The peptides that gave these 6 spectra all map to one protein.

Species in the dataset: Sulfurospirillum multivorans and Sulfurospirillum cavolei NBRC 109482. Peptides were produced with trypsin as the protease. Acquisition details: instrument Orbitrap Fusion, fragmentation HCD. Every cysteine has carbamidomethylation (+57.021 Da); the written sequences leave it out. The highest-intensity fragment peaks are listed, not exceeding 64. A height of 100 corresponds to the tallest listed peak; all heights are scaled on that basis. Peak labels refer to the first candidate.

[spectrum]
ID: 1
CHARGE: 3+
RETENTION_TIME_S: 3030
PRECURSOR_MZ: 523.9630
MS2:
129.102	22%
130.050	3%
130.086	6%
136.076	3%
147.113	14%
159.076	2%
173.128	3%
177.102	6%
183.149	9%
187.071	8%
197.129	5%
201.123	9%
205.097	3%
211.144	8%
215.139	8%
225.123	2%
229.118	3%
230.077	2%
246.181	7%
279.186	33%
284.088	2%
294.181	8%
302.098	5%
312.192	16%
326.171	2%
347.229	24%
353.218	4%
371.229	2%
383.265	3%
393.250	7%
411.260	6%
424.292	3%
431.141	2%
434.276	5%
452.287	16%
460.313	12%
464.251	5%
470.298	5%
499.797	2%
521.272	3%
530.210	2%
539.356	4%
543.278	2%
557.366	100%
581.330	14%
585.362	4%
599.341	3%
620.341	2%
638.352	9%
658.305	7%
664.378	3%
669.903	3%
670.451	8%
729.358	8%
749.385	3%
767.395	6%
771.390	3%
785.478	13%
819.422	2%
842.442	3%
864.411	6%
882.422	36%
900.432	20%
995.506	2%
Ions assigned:
- y1, 147.113
- y2, 246.181
- y3, 347.229
- y4, 460.313
- y5, 557.366
- y5²⁺, 279.186
- y6, 670.451
- y7, 785.478
- y12²⁺, 664.378
- b3, 371.229
- b4, 470.298
- b5, 599.341
- b8, 900.432
- y1-H2O, 129.102
- y1-NH3, 130.086
- y5-H2O, 539.356
- b2-H2O, 225.123
- b3-H2O, 353.218
- b4-H2O, 452.287
- b5-H2O, 581.330
- b6-H2O, 638.352
- b7-H2O, 767.395
- b8-H2O, 882.422
- b9-H2O, 995.506
- a2, 215.139
- internal EG-CO, 159.076
- internal TV-CO, 173.128
- internal LP-CO, 183.149
- internal EG, 187.071
- internal TV, 201.123
- internal LP, 211.144
- internal VE, 229.118
- internal GED-H2O, 284.088
- internal PIT-H2O, 294.181
- internal GED, 302.098
- internal PIT, 312.192
- internal DLP, 326.171
- internal PITV, 411.260
- internal EGED, 431.141
Candidate sequences:
#1 ELKVEGEDLPITVK (confident)

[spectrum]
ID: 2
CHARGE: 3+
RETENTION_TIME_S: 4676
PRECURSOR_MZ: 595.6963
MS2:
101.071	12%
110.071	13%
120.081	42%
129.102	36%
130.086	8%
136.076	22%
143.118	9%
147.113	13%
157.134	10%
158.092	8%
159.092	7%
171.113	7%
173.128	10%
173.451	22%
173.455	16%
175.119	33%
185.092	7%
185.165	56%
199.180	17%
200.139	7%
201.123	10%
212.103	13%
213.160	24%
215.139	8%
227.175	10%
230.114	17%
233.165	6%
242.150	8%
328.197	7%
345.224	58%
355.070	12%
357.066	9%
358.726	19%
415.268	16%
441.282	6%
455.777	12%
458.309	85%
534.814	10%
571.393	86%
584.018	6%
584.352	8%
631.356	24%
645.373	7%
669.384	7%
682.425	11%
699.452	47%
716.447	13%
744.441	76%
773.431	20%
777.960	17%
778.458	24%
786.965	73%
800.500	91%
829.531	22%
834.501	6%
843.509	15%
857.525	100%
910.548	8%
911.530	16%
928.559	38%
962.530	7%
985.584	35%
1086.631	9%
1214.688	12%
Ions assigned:
- y1, 175.119
- y3, 345.224
- y4, 458.309
- y5, 571.393
- y6, 699.452
- y7, 800.500
- y8, 928.559
- y13²⁺, 786.965
- y14²⁺, 843.509
- b2, 213.160
- b5, 631.356
- b6, 744.441
- b7, 857.525
- b8, 985.584
- b9, 1086.631
- b10, 1214.688
- y1-NH3, 158.092
- y3-NH3, 328.197
- y4-NH3, 441.282
- y6-NH3, 682.425
- y8-H2O, 910.548
- y8-NH3, 911.530
- y8-H2O²⁺, 455.777
- y13-H2O²⁺, 777.960
- y13-NH3²⁺, 778.458
- y14-H2O²⁺, 834.501
- b9-H2O²⁺, 534.814
- a2, 185.165
- a6, 716.447
- a7, 829.531
- internal LG-CO, 143.118
- internal LG, 171.113
- internal LI-CO, 199.180
- internal QT-H2O, 212.103
- internal LI, 227.175
- internal QT, 230.114
- internal IQ, 242.150
- immonium Q, 101.071
- immonium F, 120.081
Candidate sequences:
#1 VIFRDLIQTQLLGIR (confident)

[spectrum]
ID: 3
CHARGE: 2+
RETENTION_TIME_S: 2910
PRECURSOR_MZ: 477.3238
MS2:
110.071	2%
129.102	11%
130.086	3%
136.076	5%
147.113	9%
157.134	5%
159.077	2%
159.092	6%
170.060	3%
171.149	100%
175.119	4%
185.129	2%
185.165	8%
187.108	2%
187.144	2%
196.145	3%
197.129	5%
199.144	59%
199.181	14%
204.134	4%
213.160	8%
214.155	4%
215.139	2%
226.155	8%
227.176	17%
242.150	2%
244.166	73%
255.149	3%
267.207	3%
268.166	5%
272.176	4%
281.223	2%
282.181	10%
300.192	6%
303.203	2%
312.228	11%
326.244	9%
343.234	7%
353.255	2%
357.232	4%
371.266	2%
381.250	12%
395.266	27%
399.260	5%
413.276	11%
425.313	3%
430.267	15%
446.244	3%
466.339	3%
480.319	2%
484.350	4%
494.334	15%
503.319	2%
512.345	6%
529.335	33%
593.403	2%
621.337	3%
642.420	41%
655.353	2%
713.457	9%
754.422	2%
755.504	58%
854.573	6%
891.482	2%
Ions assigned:
- y1, 147.113
- y2, 244.166
- y3, 343.234
- y4, 430.267
- y5, 529.335
- y6, 642.420
- y7, 755.504
- y8, 854.573
- b2, 199.144
- b3, 312.228
- b4, 425.313
- y1-H2O, 129.102
- y1-NH3, 130.086
- y2-H2O, 226.155
- b6-H2O, 593.403
- a2, 171.149
- internal VI-CO, 185.165
- internal VS, 187.108
- internal VP, 197.129
- internal IL-CO, 199.181
- internal VI, 213.160
- internal IL, 227.176
- internal LVS-H2O, 282.181
- internal LVS, 300.192
- internal VIL, 326.244
- internal LVSV, 399.260
- internal ILVS, 413.276
Candidate sequences:
#1 VVILVSVPK (confident)

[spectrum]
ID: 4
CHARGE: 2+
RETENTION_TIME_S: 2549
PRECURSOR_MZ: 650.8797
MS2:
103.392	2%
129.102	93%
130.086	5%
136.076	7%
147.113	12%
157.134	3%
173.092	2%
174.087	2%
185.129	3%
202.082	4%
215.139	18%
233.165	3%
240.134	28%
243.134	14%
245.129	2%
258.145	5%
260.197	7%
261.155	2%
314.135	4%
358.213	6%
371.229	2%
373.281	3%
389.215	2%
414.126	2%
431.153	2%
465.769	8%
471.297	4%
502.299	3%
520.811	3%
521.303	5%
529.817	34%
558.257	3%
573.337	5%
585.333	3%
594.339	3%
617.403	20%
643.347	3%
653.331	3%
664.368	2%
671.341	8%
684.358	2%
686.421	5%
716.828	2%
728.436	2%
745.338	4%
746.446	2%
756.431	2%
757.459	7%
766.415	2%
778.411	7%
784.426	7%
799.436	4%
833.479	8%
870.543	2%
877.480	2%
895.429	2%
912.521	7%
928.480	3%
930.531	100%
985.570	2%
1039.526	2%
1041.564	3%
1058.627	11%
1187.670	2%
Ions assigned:
- y1, 147.113
- y2, 260.197
- y3, 373.281
- y5, 617.403
- y6, 746.446
- y7, 833.479
- y8, 930.531
- y8²⁺, 465.769
- y9, 1058.627
- y9²⁺, 529.817
- y10, 1187.670
- y10²⁺, 594.339
- b2, 243.134
- b3, 371.229
- b6, 684.358
- b8, 928.480
- b9, 1041.564
- y1-H2O, 129.102
- y1-NH3, 130.086
- y6-H2O, 728.436
- y8-H2O, 912.521
- y9-H2O²⁺, 520.811
- y9-NH3²⁺, 521.303
- y10-H2O²⁺, 585.333
- a2, 215.139
- internal EK-H2O, 240.134
- internal PF, 245.129
- internal EK, 258.145
- internal PSE, 314.135
- internal PFL, 358.213
- internal PFLL, 471.297
- internal PSEPF, 558.257
- internal PSEPFL, 671.341
Candidate sequences:
#1 IEKPSEPFLLK (confident)

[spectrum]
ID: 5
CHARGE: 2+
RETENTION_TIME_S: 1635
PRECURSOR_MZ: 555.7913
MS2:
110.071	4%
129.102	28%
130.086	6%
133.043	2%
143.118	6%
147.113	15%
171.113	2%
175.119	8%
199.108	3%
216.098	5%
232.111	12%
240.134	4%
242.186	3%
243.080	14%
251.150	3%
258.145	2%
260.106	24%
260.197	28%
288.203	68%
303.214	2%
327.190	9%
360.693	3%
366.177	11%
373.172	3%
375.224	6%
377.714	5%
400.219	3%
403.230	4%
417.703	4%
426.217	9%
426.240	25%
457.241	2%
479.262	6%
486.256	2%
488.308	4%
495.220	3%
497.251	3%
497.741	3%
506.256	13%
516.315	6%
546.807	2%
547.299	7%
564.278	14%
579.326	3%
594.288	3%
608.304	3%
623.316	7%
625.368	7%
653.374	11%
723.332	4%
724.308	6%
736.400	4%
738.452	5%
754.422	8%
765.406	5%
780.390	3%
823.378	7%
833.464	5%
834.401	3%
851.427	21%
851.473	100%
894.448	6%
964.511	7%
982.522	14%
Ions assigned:
- y1, 175.119
- y2, 288.203
- y3, 403.230
- y4, 516.315
- y5, 653.374
- y5²⁺, 327.190
- y6, 754.422
- y6²⁺, 377.714
- y7, 851.473
- y7²⁺, 426.240
- y8²⁺, 506.256
- b2, 260.106
- b7, 823.378
- y7-H2O, 833.464
- y8-H2O²⁺, 497.251
- y8-NH3²⁺, 497.741
- a2, 232.111
- internal PT-CO, 171.113
- internal PT, 199.108
- internal HI, 251.150
- internal HID, 366.177
- internal HIDI, 479.262
- internal PTHID, 564.278
- immonium H, 110.071
- immonium C(cam), 133.043
Candidate sequences:
#1 VCPTHIDIR (confident)

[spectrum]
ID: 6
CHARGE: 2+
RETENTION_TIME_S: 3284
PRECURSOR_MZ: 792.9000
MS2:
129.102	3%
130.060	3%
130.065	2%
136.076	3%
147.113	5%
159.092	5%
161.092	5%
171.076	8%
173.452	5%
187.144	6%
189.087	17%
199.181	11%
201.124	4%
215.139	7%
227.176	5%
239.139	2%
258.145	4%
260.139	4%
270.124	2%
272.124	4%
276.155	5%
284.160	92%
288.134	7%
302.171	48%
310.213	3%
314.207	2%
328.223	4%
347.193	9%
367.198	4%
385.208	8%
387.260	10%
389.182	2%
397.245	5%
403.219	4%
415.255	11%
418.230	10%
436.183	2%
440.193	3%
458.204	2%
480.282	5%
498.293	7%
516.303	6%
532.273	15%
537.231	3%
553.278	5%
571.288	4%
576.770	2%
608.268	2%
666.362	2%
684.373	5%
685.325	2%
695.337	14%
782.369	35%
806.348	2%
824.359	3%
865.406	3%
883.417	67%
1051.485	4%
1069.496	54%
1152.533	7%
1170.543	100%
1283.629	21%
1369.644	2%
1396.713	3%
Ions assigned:
- y1, 147.113
- y2, 276.155
- y3, 347.193
- y4, 418.230
- y5, 532.273
- y6, 695.337
- y7, 782.369
- y8, 883.417
- y9, 1069.496
- y10, 1170.543
- y11, 1283.629
- y12, 1396.713
- b2, 189.087
- b3, 302.171
- b4, 415.255
- b5, 516.303
- y1-H2O, 129.102
- y2-H2O, 258.145
- y8-H2O, 865.406
- y9-H2O, 1051.485
- y10-H2O, 1152.533
- y10-H2O²⁺, 576.770
- b2-H2O, 171.076
- b3-H2O, 284.160
- b4-H2O, 397.245
- b5-H2O, 498.293
- b6-H2O, 684.373
- a2, 161.092
- a4, 387.260
- internal IT-CO, 187.144
- internal LI-CO, 199.181
- internal SL, 201.124
- internal IT, 215.139
- internal LI, 227.176
- internal TW-CO, 260.139
- internal TW-H2O, 270.124
- internal AAE, 272.124
- internal TW, 288.134
- internal LIT-H2O, 310.213
- internal SLI, 314.207
- internal LIT, 328.223
- internal TWT, 389.182
- internal SYNA, 436.183
- immonium Y, 136.076
- immonium W, 159.092
Candidate sequences:
#1 TSLITWTSYNAAEK (confident)

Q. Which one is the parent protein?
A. FixG-like membrane-integral 4Fe4S cluster protein (SMUL_0139, A0AA86AIP3, Sulfurospirillum multivorans).

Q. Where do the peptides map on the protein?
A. VIFRDLIQTQLLGIR (101-115), VCPTHIDIR (255-263), TSLITWTSYNAAEK (290-303), IEKPSEPFLLK (387-397), VVILVSVPK (405-413), ELKVEGEDLPITVK (414-427).

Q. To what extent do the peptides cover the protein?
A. The covered part amounts to 72 of 455 residues (16%).